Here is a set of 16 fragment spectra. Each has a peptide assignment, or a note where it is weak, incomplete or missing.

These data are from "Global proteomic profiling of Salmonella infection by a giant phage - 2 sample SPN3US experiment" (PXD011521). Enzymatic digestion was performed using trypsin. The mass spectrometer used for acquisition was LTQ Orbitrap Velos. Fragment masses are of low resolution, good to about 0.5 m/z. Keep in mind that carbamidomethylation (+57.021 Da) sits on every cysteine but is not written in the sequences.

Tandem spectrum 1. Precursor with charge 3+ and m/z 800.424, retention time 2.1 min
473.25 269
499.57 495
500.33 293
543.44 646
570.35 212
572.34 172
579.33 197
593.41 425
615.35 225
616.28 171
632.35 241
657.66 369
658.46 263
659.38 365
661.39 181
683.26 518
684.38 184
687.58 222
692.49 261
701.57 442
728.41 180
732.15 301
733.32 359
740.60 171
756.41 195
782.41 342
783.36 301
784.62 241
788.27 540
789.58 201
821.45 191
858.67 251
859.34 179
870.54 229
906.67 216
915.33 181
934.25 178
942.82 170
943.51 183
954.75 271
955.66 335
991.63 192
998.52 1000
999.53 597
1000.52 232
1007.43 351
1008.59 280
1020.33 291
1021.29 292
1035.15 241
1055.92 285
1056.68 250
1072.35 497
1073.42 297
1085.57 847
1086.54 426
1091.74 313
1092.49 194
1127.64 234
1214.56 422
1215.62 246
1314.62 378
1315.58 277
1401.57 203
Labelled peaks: 473.25 (y5+), 572.34 (y6+ +V), 659.38 (y7+ +S), 788.27 (y8+ +E), 998.52 (y10+ +PL), 1085.57 (y11+ +S), 543.44 (y11++), 1214.56 (y12+ +E), 570.35 (b6+), 683.26 (b7+ +L), 943.51 (b9+ +LM[Oxidation]), 1072.35 (b10+ +Q[Deamidated]), 593.41 (b11++ +L), 1314.62 (b12+ +E), 657.66 (b12++), 1401.57 (b13+ +S), 701.57 (b13++), 1020.33 (b19++), 1055.92 (b20++ +A), 1091.74 (b21++ +A), 1035.15 (y20-H2O++), 692.49 (b13-H2O++), 684.38 (b7+ isotope), 999.53 (y10+ isotope), 1073.42 (b10+ isotope), 1086.54 (y11+ isotope), 1215.62 (y12+ isotope), 1315.58 (b12+ isotope)
What it could be:
1. IAQADALLM[Oxidation]Q[Deamidated]LESPLESVLAAAK: 65%
2. IAQ[Deamidated]ADALLM[Oxidation]QLESPLESVLAAAK: 30%
Measured neutral mass: 2398.250 Da

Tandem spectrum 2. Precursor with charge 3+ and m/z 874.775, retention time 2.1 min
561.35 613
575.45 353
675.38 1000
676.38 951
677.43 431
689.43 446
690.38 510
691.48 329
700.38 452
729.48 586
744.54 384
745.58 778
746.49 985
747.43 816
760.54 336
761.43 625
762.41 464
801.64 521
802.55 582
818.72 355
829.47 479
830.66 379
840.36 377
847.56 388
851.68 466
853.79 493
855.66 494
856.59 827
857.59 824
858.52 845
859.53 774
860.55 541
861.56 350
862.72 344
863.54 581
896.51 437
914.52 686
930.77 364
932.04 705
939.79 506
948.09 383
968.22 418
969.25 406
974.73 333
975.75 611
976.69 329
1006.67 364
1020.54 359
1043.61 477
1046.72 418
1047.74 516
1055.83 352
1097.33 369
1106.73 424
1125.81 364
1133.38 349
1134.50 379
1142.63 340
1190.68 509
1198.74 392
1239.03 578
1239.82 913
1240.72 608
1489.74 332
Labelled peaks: 575.45 (y5+), 689.43 (y6+ +N), 760.54 (y7+ +A), 1020.54 (y9+ +M[Oxidation]I), 700.38 (b7+), 914.52 (b9+ +TI), 1043.61 (b10+ +E), 1190.68 (b11+ +F), 1489.74 (b14+ +AEV), 745.58 (b14++), 932.04 (b17++ +LM[Oxidation]I), 1239.03 (b23++)
What it could be:
1. LDIATGETIEFAEVLM[Oxidation]IANGE[Methyl]EVK: 15%
2. LDIATGETIEFAEVLM[Oxidation]IANGEE[Methyl]VK: 15%
Measured neutral mass: 2621.303 Da

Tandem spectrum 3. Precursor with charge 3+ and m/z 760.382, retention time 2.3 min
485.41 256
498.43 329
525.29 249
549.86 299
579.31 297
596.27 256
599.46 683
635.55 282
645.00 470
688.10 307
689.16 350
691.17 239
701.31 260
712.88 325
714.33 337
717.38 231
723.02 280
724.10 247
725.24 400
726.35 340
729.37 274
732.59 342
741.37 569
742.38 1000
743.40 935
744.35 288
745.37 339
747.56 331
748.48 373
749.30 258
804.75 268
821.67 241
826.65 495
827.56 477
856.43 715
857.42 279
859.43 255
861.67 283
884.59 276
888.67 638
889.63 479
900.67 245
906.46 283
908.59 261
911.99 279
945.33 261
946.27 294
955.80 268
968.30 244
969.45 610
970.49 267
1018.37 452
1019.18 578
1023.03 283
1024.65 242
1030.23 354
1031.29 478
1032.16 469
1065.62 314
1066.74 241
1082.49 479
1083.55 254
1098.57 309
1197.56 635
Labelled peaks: 579.31 (y5+), 968.30 (y8+ +CQT), 1082.49 (y9+ +N), 525.29 (b5+), 596.27 (b6+ +A), 856.43 (b8+ +FI), 969.45 (b9+ +L), 1098.57 (b10+ +E), 549.86 (b10++), 1197.56 (b11+ +V), 599.46 (b11++), 908.59 (b16++), 1031.29 (b18++ +FV), 857.42 (b8+ isotope), 970.49 (b9+ isotope), 1083.55 (y9+ isotope)
What it could be:
1. [Delta:H(2)C(2)]-IDGNVAFILEVNCQTDFVAK: 35%
Measured neutral mass: 2278.124 Da

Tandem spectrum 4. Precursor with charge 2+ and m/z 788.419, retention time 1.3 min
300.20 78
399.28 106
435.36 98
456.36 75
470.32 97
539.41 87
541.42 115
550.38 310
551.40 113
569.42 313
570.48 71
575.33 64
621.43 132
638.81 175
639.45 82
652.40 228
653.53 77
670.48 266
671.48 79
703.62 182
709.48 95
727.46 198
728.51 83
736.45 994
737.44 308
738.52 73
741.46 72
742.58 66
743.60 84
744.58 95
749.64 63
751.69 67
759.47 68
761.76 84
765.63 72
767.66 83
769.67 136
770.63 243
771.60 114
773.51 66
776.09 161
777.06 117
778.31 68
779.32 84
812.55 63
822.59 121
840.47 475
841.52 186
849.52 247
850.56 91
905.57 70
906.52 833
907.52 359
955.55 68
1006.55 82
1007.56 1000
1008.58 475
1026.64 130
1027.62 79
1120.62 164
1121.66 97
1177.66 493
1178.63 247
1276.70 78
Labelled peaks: 435.36 (y3+ +FLR), 550.38 (y4+ +D), 621.43 (y5+ +A), 736.45 (y6+ +N[Deamidated]), 849.52 (y7+ +L), 906.52 (y8+ +G), 1007.56 (y9+ +T), 1120.62 (y10+ +I), 1177.66 (y11+ +G), 1276.70 (y12+ +V), 703.62 (y13++ +E), 300.20 (b3+ +VAE), 399.28 (b4+ +V), 456.36 (b5+ +G), 569.42 (b6+ +I), 670.48 (b7+ +T), 727.46 (b8+ +G), 840.47 (b9+ +L), 955.55 (b10+ +N[Deamidated]), 1026.64 (b11+ +A), 652.40 (b7-H2O+), 709.48 (b8-H2O+), 822.59 (b9-H2O+), 541.42 (a6+), 812.55 (a9+), 779.32 (parent-H2O++), 570.48 (b6+ isotope), 653.53 (b7-H2O+ isotope), 671.48 (b7+ isotope), 728.51 (b8+ isotope), 737.44 (y6+ isotope), 841.52 (b9+ isotope), 850.56 (y7+ isotope), 907.52 (y8+ isotope), 1008.58 (y9+ isotope), 1027.62 (b11+ isotope), 1121.66 (y10+ isotope), 1178.63 (y11+ isotope)
What it could be:
1. VAEVGITGLN[Deamidated]ADFLR: 99%
Intensity explained: 78%
Measured neutral mass: 1574.823 Da

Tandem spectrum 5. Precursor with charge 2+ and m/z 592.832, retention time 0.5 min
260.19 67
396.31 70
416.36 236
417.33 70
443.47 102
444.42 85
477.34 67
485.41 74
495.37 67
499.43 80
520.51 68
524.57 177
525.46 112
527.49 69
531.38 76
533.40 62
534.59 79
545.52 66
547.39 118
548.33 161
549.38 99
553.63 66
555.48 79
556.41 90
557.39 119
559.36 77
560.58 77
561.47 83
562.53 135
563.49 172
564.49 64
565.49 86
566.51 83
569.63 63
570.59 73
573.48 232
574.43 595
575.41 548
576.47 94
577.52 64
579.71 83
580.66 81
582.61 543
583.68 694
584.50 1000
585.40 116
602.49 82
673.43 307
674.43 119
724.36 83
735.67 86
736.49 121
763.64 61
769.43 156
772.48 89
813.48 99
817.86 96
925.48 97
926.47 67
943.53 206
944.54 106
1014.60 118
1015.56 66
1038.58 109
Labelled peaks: 260.19 (y2+ +IK), 416.36 (y4+ +GV), 531.38 (y5+ +D), 602.49 (y6+ +A), 673.43 (y7+ +A), 772.48 (y8+ +V), 943.53 (y10+ +GN), 1014.60 (y11+ +A), 769.43 (b8+), 925.48 (b10+ +GV), 1038.58 (b11+ +I), 396.31 (b4-NH3+), 495.37 (b5-NH3+), 583.68 (parent-H2O++), 417.33 (y4+ isotope), 674.43 (y7+ isotope), 944.54 (y10+ isotope), 1015.56 (y11+ isotope)
What it could be:
1. [Acetyl]-KAGNVAADGVIK: 90%
Intensity explained: 29%
Measured neutral mass: 1183.649 Da

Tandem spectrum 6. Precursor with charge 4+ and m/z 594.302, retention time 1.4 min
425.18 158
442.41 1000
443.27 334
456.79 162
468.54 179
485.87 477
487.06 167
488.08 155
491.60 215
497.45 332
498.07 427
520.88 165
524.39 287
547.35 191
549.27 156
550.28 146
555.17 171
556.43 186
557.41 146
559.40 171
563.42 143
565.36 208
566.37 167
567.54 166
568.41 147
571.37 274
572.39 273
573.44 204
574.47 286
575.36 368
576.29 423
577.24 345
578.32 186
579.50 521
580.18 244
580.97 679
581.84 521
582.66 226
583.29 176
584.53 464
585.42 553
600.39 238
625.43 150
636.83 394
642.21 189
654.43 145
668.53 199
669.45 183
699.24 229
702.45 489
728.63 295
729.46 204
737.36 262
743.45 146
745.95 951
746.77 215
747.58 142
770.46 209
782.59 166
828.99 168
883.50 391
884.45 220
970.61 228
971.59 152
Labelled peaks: 600.39 (y5+), 883.50 (y8+ +PSV), 485.87 (y9++ +S), 580.97 (y15+++), 547.35 (b5+), 524.39 (b9++), 636.83 (b11++ +QP), 702.45 (b12++ +M), 970.61 (y9+ or y17++)
What it could be:
1. GNDM[Oxidation]ISHLYQPMSPSVLNLIK with an M+1 precursor: 70%
2. GNDMISHLYQPM[Oxidation]SPSVLNLIK with an M+1 precursor: 10%
3. GNDMISHLYQP[Oxidation]MSPSVLNLIK with an M+1 precursor: 10%
4. GNDMISH[Oxidation]LYQPMSPSVLNLIK with an M+1 precursor: 10%
Measured neutral mass: 2373.179 Da (M+1 peak)

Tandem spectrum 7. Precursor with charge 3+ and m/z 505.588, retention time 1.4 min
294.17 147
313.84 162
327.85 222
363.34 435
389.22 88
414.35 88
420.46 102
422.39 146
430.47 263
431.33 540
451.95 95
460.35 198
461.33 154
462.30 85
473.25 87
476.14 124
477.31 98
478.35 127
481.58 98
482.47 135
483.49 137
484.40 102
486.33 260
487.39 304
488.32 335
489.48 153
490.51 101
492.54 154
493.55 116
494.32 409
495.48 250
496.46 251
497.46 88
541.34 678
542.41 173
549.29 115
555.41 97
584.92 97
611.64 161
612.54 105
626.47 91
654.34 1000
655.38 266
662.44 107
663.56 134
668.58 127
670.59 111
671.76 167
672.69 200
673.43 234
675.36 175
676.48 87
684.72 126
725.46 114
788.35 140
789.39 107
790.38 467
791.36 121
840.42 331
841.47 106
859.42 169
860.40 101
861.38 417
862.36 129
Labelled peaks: 294.17 (y2+ +FK), 675.36 (y4+ +YW[Dioxidation]), 790.38 (y5+ +D), 861.38 (y6+ +A), 431.33 (y6++), 541.34 (b6+), 654.34 (b7+ +I), 327.85 (b7++), 725.46 (b8+ +A), 363.34 (b8++), 840.42 (b9+ +D), 494.32 (y3-H2O+), 542.41 (b6+ isotope), 655.38 (b7+ isotope), 676.48 (y4+ isotope), 791.36 (y5+ isotope), 841.47 (b9+ isotope), 862.36 (y6+ isotope)
What it could be:
1. VAIEAGIADYW[Dioxidation]FK: 85%
Intensity explained: 47%
Measured neutral mass: 1513.742 Da

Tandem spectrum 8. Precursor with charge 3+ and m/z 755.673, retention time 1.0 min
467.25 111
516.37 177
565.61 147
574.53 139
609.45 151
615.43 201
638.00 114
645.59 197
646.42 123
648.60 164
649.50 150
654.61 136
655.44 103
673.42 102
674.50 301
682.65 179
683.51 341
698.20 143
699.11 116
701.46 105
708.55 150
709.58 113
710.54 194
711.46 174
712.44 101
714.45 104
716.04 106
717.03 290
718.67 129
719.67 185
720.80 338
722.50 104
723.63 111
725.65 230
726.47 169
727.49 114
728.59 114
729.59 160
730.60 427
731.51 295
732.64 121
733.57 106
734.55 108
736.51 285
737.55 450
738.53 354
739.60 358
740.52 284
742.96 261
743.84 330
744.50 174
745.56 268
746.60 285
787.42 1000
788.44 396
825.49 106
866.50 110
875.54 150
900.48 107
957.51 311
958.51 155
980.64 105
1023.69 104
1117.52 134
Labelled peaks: 516.37 (y4+), 615.43 (y5+ +V), 730.60 (y6+ +D), 787.42 (y7+ +G), 900.48 (y8+ +I), 957.51 (y9+ +G), 1117.52 (y10+ +C), 683.51 (b11++), 739.60 (b12++ +I), 875.54 (b15++ +GDV), 674.50 (b11-H2O++), 788.44 (y7+ isotope), 958.51 (y9+ isotope)
What it could be:
1. [Acetyl]-MHVHDENNECGIGDVVEIR: 25%
Measured neutral mass: 2263.997 Da

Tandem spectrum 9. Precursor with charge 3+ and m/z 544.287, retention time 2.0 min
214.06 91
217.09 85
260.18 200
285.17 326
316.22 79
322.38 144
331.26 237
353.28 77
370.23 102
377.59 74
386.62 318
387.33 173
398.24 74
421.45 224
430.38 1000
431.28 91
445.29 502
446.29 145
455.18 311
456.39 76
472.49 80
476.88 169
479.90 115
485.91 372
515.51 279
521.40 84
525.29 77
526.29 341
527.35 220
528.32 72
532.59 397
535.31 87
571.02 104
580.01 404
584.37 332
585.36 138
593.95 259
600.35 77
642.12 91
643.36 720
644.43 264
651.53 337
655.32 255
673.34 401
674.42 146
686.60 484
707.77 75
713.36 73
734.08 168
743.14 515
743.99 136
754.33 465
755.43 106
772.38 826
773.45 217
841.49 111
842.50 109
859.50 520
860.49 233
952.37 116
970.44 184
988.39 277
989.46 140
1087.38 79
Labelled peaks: 260.18 (y2+ +LK), 331.26 (y3+ +A), 445.29 (y4+ +N), 643.36 (y6+ +VV), 322.38 (y6++), 859.50 (y8+ +SE), 479.90 (y9++ +V), 515.51 (y10++ +A), 580.01 (y11++ +E), 651.53 (y12++ +E[Methyl]), 707.77 (y13++ +I), 217.09 (b2+ +ES), 673.34 (b6+), 988.39 (b9+ +VSE), 1087.38 (b10+ +V), 593.95 (b11++ +V), 686.60 (b13++ +NA), 743.14 (b14++ +L), 526.29 (y5-H2O+), 455.18 (b4-H2O+), 655.32 (b6-H2O+), 970.44 (b9-H2O+), 485.91 (b9-H2O++), 535.31 (b10-H2O++), 734.08 (b14-H2O++), 386.62 (b7++ or y7++), 421.45 (b8-H2O++ or y8-H2O++), 430.38 (y8++ or b8++), 772.38 (b7+ or y7+), 841.49 (y8-H2O+ or b8-H2O+), 446.29 (y4+ isotope), 644.43 (y6+ isotope), 674.42 (b6+ isotope), 860.49 (y8+ isotope), 989.46 (b9+ isotope)
What it could be:
1. ESIE[Methyl]EAVSEVVNALK: 55%
2. E[Methyl]SIEEAVSEVVNALK: 30%
Measured neutral mass: 1629.839 Da

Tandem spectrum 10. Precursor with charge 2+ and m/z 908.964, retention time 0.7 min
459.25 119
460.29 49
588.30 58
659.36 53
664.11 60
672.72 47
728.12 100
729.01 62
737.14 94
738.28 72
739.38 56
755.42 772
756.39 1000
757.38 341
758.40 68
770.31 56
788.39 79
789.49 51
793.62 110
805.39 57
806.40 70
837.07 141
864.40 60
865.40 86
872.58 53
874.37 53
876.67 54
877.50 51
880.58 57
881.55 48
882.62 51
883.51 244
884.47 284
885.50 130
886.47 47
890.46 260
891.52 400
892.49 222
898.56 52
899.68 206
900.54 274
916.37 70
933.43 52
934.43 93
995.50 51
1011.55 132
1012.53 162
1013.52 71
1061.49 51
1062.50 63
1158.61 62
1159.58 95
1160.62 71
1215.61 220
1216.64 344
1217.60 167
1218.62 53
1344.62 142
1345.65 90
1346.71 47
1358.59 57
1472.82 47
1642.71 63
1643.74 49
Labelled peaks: 459.25 (y4+), 588.30 (y5+ +Q[Deamidated]), 659.36 (y6+ +A), 756.39 (y7+ +P), 884.47 (y8+ +K), 1012.53 (y9+ +Q), 1159.58 (y10+ +F), 1216.64 (y11+ +G), 1344.62 (y12+ +Q), 1472.82 (y13+ +Q), 737.14 (y13++), 793.62 (y14++ +L), 837.07 (y15++ +S), 880.58 (y16++ +S), 805.39 (b8+), 933.43 (b9+ +Q), 1061.49 (b10+ +K), 1158.61 (b11+ +P), 1358.59 (b13+ +AQ[Deamidated]), 1642.71 (b16+ +AVN), 995.50 (y9-NH3+), 788.39 (b8-NH3+), 916.37 (b9-NH3+), 460.29 (y4+ isotope), 757.38 (y7+ isotope), 789.49 (b8-NH3+ isotope), 885.50 (y8+ isotope), 1013.52 (y9+ isotope), 1160.62 (y10+ isotope), 1217.60 (y11+ isotope), 1345.65 (y12+ isotope), 1643.74 (b16+ isotope)
What it could be:
1. GSSLQQGFQKPAQ[Deamidated]AVNR: 65%
2. GSSLQQGFQKPAQAVN[Deamidated]R: 30%
Measured neutral mass: 1815.913 Da

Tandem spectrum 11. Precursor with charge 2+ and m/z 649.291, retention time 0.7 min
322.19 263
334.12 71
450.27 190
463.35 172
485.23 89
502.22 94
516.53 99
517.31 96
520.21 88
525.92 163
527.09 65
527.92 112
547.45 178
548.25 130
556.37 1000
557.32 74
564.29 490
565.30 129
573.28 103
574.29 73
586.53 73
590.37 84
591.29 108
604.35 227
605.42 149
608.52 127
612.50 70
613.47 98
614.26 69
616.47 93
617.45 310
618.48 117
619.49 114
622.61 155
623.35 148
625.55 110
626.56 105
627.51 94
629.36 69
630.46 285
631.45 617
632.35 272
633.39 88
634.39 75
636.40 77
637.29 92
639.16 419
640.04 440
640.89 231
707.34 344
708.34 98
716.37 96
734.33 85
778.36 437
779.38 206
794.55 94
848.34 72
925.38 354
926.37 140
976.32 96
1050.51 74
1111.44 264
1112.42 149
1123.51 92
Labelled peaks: 322.19 (y2+ +FR), 450.27 (y3+ +Q), 564.29 (y4+ +N), 707.34 (y5+ +E[Methyl]), 778.36 (y6+ +A), 925.38 (y7+ +M[Oxidation]), 463.35 (y7++), 527.92 (y8++ +E), 1111.44 (y9+ +G), 556.37 (y9++), 520.21 (b5+), 591.29 (b6+ +A), 734.33 (b7+ +E[Methyl]), 848.34 (b8+ +N), 976.32 (b9+ +Q), 1123.51 (b10+ +F), 502.22 (b5-H2O+), 573.28 (b6-H2O+), 716.37 (b7-H2O+), 640.04 (parent-H2O++), 565.30 (y4+ isotope), 708.34 (y5+ isotope), 779.38 (y6+ isotope), 926.37 (y7+ isotope), 1112.42 (y9+ isotope)
What it could be:
1. SVGEM[Oxidation]AE[Methyl]NQFR: 90%
Intensity explained: 50%
Measured neutral mass: 1296.567 Da

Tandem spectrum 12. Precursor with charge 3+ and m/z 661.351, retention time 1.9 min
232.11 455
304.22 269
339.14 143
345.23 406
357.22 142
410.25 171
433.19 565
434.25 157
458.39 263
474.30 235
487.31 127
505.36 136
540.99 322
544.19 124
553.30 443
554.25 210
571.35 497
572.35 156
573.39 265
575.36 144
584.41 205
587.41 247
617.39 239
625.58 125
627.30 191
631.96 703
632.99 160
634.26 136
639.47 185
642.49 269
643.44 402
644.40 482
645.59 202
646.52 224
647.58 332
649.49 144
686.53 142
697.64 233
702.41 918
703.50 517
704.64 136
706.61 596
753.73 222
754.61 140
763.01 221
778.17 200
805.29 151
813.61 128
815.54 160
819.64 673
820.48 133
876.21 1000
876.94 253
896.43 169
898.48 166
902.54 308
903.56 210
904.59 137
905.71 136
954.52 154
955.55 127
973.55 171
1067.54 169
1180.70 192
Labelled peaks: 232.11 (y2+ +GR), 345.23 (y3+ +I), 458.39 (y4+ +L), 587.41 (y5+ +E), 702.41 (y6+ +D), 815.54 (y7+ +L), 902.54 (y8+ +S), 973.55 (y9+ +A), 487.31 (y9++), 544.19 (y10++ +L), 706.61 (y13++ +PDI), 778.17 (y14++ +E[Methyl]), 813.61 (y15++ +A), 357.22 (b3+ +ENI), 571.35 (b5+ +AE[Methyl]), 896.43 (b8+ +PDI), 505.36 (b9++ +L), 540.99 (b10++ +A), 584.41 (b11++ +S), 763.01 (b14++ +LDE), 819.64 (b15++ +L), 876.21 (b16++ +I), 410.25 (b4-H2O+), 553.30 (b5-H2O+), 575.36 (b11-H2O++), 631.96 (b12-H2O++), 572.35 (b5+ isotope), 703.50 (y6+ isotope), 903.56 (y8+ isotope)
What it could be:
1. ENIAE[Methyl]PDILASLDELIGR: 90%
Intensity explained: 57%
Measured neutral mass: 1981.031 Da

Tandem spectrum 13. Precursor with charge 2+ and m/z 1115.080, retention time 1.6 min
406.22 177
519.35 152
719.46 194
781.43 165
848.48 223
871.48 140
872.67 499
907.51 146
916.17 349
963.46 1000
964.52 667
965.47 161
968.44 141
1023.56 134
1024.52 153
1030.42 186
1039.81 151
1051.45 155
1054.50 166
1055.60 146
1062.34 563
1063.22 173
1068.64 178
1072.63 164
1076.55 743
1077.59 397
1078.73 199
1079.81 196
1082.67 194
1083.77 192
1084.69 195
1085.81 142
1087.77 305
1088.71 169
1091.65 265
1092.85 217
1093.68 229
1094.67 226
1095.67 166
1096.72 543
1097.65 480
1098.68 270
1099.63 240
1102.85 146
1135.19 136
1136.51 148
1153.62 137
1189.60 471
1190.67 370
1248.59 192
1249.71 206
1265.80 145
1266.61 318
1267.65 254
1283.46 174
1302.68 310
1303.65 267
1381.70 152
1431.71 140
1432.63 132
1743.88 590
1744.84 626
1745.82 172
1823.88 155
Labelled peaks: 406.22 (y3+ +GW[Oxidation]K), 519.35 (y4+ +I), 719.46 (y6+ +SL), 848.48 (y7+ +E), 963.46 (y8+ +D), 1076.55 (y9+ +I), 1189.60 (y10+ +L), 1302.68 (y11+ +L), 1431.71 (y12+ +E), 1743.88 (y15+ +PTN), 872.67 (y15++), 916.17 (y16++ +S), 1153.62 (b11+), 1266.61 (b12+ +I), 1381.70 (b13+ +D), 1823.88 (b17+), 781.43 (b8-NH3+), 1023.56 (b10-NH3+), 1136.51 (b11-NH3+), 1248.59 (b12-H2O+), 1249.71 (b12-NH3+), 964.52 (y8+ isotope), 1077.59 (y9+ isotope), 1190.67 (y10+ isotope), 1267.65 (b12+ isotope), 1303.65 (y11+ isotope), 1432.63 (y12+ isotope), 1744.84 (y15+ isotope)
What it could be:
1. GLDLSPTNELLIDESLIGW[Oxidation]K: 75%
Measured neutral mass: 2228.145 Da

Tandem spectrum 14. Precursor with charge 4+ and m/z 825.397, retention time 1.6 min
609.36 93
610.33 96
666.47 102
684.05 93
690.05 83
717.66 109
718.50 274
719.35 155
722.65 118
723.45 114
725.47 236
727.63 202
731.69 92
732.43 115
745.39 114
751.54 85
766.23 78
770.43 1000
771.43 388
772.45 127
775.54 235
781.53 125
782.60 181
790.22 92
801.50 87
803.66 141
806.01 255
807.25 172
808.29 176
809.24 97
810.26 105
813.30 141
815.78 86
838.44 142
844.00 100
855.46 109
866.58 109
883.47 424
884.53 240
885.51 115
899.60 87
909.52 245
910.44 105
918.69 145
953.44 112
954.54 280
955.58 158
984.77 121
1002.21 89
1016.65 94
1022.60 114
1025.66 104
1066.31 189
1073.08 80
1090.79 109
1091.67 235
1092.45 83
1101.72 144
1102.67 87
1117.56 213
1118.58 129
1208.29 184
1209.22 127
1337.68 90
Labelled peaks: 770.43 (y6+), 883.47 (y7+ +L), 954.54 (y8+ +A), 1117.56 (y9+ +Y), 918.69 (y15++), 666.47 (b12++), 1208.29 (b21++), 909.52 (b16++ or y15-H2O++), 771.43 (y6+ isotope), 884.53 (y7+ isotope), 955.58 (y8+ isotope), 1118.58 (y9+ isotope)
What it could be:
1. NVAVFDTAFHQTMPEESYLYALPYSLYK with an M+1 precursor: 75%
2. N[Deamidated]VAVFDTAFHQTMPEESYLYALPYSLYK: 10%
Measured neutral mass: 3297.559 Da (M+1 peak)

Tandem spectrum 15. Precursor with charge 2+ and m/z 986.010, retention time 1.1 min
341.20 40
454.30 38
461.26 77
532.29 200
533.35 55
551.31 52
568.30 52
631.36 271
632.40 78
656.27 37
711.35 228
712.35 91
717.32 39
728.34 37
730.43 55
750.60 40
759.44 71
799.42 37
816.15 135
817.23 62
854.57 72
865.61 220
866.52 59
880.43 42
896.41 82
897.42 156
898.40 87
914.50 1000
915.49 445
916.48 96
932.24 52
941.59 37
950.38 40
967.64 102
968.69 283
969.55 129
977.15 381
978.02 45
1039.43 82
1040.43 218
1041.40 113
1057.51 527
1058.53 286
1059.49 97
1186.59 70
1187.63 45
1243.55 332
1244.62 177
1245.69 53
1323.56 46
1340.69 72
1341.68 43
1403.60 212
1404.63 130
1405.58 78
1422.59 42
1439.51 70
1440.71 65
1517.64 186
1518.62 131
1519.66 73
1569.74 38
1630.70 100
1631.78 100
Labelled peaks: 461.26 (y4+), 532.29 (y5+ +A), 631.36 (y6+ +V), 730.43 (y7+ +V), 914.50 (y9+ +PS), 1186.59 (y11+ +E[Methyl]E), 1243.55 (y12+ +G), 1403.60 (y13+ +C), 1517.64 (y14+ +N), 759.44 (y14++), 1630.70 (y15+ +L), 816.15 (y15++), 865.61 (y16++ +V), 341.20 (b3+ +QIV), 454.30 (b4+ +L), 568.30 (b5+ +N), 728.34 (b6+ +C), 1057.51 (b9+ +GE[Methyl]E), 1340.69 (b12+ +PSV), 799.42 (y8-H2O+), 896.41 (y9-H2O+), 897.42 (y9-NH3+), 551.31 (b5-NH3+), 711.35 (b6-NH3+), 1039.43 (b9-H2O+), 1040.43 (b9-NH3+), 1323.56 (b12-NH3+), 1422.59 (b13-NH3+), 977.15 (parent-H2O++), 533.35 (y5+ isotope), 632.40 (y6+ isotope), 898.40 (y9-NH3+ isotope), 915.49 (y9+ isotope), 1041.40 (b9-NH3+ isotope), 1058.53 (b9+ isotope), 1187.63 (y11+ isotope), 1244.62 (y12+ isotope), 1341.68 (b12+ isotope), 1404.63 (y13+ isotope), 1518.62 (y14+ isotope), 1631.78 (y15+ isotope)
What it could be:
1. QIVLNCGE[Methyl]EPSVVANTVK: 90%
Intensity explained: 80%
Measured neutral mass: 1970.005 Da

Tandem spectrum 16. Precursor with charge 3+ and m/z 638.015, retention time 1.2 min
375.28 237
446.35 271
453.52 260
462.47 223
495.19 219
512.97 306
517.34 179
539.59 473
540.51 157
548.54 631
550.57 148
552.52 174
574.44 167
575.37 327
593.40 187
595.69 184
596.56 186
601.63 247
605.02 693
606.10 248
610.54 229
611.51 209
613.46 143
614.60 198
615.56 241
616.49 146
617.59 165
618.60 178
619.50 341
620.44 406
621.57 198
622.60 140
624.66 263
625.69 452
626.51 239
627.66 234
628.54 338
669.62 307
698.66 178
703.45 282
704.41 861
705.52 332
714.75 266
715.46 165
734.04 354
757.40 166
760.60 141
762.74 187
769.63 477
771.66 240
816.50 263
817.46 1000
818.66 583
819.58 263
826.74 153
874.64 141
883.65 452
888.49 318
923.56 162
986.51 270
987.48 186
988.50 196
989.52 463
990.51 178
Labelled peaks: 375.28 (y3+ +VEK), 446.35 (y4+ +A), 575.37 (y5+ +Q[Deamidated]), 704.41 (y6+ +E), 817.46 (y7+ +I), 888.49 (y8+ +A), 989.52 (y9+ +T), 923.56 (b9+), 462.47 (b9++), 512.97 (b10++ +T), 548.54 (b11++ +A), 605.02 (b12++ +I), 669.62 (b13++ +E), 734.04 (b14++ +Q[Deamidated]), 769.63 (b15++ +A), 883.65 (b17++ +VE), 874.64 (b17-H2O++), 705.52 (y6+ isotope), 818.66 (y7+ isotope), 990.51 (y9+ isotope)
What it could be:
1. LKQPANATVTAIEQ[Deamidated]AVEK: 98%
Intensity explained: 46%
Measured neutral mass: 1911.023 Da